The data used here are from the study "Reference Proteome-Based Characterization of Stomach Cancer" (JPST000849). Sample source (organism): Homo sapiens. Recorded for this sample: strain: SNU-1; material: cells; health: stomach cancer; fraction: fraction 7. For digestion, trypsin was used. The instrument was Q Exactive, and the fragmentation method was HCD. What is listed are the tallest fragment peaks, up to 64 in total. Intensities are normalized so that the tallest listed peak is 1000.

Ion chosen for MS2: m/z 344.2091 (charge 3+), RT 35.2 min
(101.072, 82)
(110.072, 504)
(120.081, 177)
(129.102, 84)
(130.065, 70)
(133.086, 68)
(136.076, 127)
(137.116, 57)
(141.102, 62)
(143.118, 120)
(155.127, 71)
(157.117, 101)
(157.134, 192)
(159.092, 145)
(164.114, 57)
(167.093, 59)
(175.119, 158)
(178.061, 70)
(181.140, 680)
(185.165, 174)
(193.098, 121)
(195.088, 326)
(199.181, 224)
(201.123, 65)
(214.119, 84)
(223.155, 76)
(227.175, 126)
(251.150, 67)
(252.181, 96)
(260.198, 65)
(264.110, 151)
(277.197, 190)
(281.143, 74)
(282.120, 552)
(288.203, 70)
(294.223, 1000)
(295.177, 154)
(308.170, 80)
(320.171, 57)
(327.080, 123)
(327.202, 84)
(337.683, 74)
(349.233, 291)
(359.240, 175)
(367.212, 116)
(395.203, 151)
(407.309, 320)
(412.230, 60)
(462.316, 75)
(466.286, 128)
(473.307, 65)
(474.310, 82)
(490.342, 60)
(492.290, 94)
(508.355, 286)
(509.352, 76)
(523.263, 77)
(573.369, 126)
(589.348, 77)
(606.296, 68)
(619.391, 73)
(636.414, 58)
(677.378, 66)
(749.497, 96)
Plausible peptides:
1. SGHIQTLLR[Label:13C(6)] - 0.99
Modified residues: a heavy SILAC label on R9 | Intensity explained: 57% | Backbone bonds with an ion: 6 of 8 | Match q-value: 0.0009 | Observed mass: 1029.605 Da | Stretches of unproven order: S1-H3
Peak identities: y2 294.223, y1 181.140, b3 282.120, imm(H) 110.072, internal GH 195.088, y3 407.309, y4 508.355, internal LL-CO 199.181, y2-NH3 277.197, b3-H2O 264.110, b4 395.203, internal LL 227.175, a4 367.212, y6 749.497, imm(Q) 101.072, internal GHI 308.170, b5 523.263, internal HI-CO 223.155, y5-NH3 619.391, b6-H2O 606.296, internal HI 251.150, y4-H2O 490.342, internal GH-CO 167.093, y5 636.414, y1-NH3 164.114